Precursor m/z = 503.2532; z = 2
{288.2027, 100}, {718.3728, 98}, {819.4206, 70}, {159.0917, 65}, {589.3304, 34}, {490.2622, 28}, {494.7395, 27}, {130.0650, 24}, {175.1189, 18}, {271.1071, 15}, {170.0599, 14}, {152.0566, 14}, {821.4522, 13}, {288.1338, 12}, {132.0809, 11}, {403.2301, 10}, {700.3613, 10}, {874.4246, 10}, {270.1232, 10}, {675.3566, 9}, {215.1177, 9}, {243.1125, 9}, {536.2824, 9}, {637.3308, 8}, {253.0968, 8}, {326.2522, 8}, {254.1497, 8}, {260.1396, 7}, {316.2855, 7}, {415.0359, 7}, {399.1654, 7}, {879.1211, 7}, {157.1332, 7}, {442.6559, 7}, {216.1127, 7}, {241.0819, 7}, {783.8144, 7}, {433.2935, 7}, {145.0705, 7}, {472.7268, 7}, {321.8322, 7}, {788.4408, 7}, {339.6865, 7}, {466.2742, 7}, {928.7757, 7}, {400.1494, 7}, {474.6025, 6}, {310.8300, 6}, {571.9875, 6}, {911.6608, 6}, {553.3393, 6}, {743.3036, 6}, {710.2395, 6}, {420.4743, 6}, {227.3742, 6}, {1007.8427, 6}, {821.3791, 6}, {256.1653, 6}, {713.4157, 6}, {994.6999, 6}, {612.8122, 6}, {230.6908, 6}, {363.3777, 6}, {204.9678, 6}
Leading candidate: WTEVSDLR
Confidence: high, 99%
Formula: C44H68N12O15
Theoretical neutral mass: 1004.4927 Da
Mass error: -0.9 ppm
Intensity explained: 56%
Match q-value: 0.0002
Protein match: aspartate carbamoyltransferase (CHLRE_02g079700v5, A0A2K3E0J4)
Order taken from the database: none
Annotation:
| m/z | ion |
|---|---|
| 175.12 | y1 |
| 288.20 | y2 |
| 403.23 | y3 |
| 490.26 | y4 |
| 589.33 | y5 |
| 718.37 | y6 |
| 819.42 | y7 |
| 288.13 | b2 |
| 700.36 | y6-H2O |
| 270.12 | b2-H2O |
| 399.17 | b3-H2O |
| 260.14 | a2 |
| 494.74 | p-NH3 2+ |
| 159.09 | W immonium |

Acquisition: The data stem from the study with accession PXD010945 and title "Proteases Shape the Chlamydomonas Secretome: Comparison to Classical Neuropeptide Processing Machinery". Sample source (organism): Chlamydomonas reinhardtii. The sample: material: soluble secretome of mating gametes; extract: SDS-PAGE gel slice, tryptic digest. Proteolysis was carried out with trypsin. The spectra were recorded on Orbitrap Fusion.